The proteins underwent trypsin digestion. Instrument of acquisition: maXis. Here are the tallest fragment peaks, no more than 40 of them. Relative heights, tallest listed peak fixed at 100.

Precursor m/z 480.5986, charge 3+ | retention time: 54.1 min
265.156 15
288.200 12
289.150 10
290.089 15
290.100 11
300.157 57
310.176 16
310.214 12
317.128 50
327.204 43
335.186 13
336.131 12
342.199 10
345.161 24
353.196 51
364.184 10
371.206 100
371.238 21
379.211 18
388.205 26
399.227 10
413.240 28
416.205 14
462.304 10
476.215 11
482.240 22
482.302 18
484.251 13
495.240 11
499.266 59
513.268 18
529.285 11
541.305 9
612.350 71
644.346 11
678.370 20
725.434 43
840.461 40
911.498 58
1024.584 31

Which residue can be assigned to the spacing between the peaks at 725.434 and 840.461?
Here the gap is 115.027, a match for aspartate (D) with its residue mass of 115.027.

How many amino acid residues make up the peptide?
It contains 13 residues.

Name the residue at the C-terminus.
Lysine, symbol K.

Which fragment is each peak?
371.206 [y3 +HSK]; 499.266 [y4 +Q]; 612.350 [y5 +L]; 725.434 [y6 +I]; 840.461 [y7 +D]; 911.498 [y8 +A]; 1024.584 [y9 +L]; 413.240 [y11+++ +NV]; 317.128 [b3 +AMN]; 529.285 [b5 +VL]; 353.196 [y3-H2O]; 482.240 [y4-NH3]; 300.157 [int. LAD]; 327.204 [int. NVL]; 345.161 [int. MNV]; 379.211 [int. LQH]; 399.227 [int. VLAD]

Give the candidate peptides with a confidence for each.
- AMNVLADILQHSK (prob. 99%)